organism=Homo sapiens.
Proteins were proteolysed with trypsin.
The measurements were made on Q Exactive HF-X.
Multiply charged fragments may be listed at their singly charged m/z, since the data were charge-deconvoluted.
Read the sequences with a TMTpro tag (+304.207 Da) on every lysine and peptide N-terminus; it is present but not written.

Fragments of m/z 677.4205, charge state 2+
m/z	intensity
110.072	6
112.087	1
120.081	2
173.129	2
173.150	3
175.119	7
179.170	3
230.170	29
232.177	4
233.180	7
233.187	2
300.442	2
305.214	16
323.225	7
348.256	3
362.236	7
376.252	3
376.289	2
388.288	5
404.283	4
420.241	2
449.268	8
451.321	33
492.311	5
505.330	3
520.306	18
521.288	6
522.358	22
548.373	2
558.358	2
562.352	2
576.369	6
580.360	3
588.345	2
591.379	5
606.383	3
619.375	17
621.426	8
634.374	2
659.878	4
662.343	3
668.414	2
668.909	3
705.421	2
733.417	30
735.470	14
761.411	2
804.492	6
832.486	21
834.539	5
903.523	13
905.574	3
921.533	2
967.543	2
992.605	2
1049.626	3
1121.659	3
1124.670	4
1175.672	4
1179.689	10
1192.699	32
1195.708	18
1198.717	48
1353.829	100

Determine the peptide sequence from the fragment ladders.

The precursor at m/z 677.4205, charge 2+, has a neutral mass of 1352.826 Da.

For the y series, read from the C-terminus and start from water plus a proton (19.018):
y1 451.321: +432.303 = K(+304.21)
y2 522.358: +71.037 = A
y3 621.426: +99.068 = V
y4 735.470: +114.044 = N
y5 834.539: +99.069 = V
y6 905.574: +71.035 = A
y7 992.605: +87.031 = S
From the final y ion to the whole peptide (MH+): 361.23 = G with the terminal +304.21

b ladder, read from the N-terminal end, beginning with a proton (1.007):
b1 362.236: +361.229 = G with the terminal +304.21
b2 449.268: +87.032 = S
b3 520.306: +71.038 = A
b4 619.375: +99.069 = V
b5 733.417: +114.042 = N
b6 832.486: +99.069 = V
b7 903.523: +71.037 = A
Interval from the last b ion to the full peptide (MH+ less H2O): 432.30 = K(+304.21)

Result: GSAVNVAK, 1352.827 Da (calculated).

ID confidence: 0.99
Ions assigned: 451.32 = y1; 522.36 = y2; 621.43 = y3; 735.47 = y4; 834.54 = y5; 905.57 = y6; 992.61 = y7; 362.24 = b1; 449.27 = b2; 520.31 = b3; 619.38 = b4; 733.42 = b5; 832.49 = b6; 903.52 = b7; 505.33 = y2-NH3; 492.31 = a3; 591.38 = a4; 705.42 = a5; 804.49 = a6; 668.41 = p-H2O++; 668.91 = p-NH3++; 1353.83 = p; 305.21 = intact tag